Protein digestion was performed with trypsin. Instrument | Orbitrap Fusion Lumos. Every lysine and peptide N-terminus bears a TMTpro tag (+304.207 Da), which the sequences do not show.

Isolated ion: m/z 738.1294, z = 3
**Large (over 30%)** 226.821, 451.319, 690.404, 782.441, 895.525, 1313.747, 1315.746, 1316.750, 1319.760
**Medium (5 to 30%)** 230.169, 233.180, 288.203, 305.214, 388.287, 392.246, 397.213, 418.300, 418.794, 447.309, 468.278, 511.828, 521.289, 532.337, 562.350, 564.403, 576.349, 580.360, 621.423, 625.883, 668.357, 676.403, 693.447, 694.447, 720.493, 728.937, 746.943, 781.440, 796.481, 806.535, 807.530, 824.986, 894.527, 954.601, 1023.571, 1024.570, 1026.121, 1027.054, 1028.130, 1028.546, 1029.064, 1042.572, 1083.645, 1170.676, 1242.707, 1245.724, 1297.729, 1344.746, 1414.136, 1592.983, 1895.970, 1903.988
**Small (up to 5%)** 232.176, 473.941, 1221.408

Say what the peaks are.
{"451.319": "y1 +K", "564.403": "y2 +I", "621.423": "y3 +G", "720.493": "y4 +V", "1319.760": "y9", "418.794": "b2^2 +KV", "447.309": "b3^2 +G", "511.828": "b4^2 +E", "576.349": "b5^2 +E", "625.883": "b6^2 +V", "690.404": "b7^2 +E", "746.943": "b8^2 +I", "796.481": "b9^2 +V", "824.986": "b10^2 +G", "305.214": "tag ion"}

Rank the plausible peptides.
KVGEEVEIVGIK
Confidence: confident
Runners-up: none found

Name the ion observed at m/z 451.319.
The peak at m/z 451.319 belongs to y1, i.e. the last residue (K), charge 1+.

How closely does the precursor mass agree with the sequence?
The error is +0.2 ppm, given a calculated m/z of 738.1293.

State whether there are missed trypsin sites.
1 missed: after K1.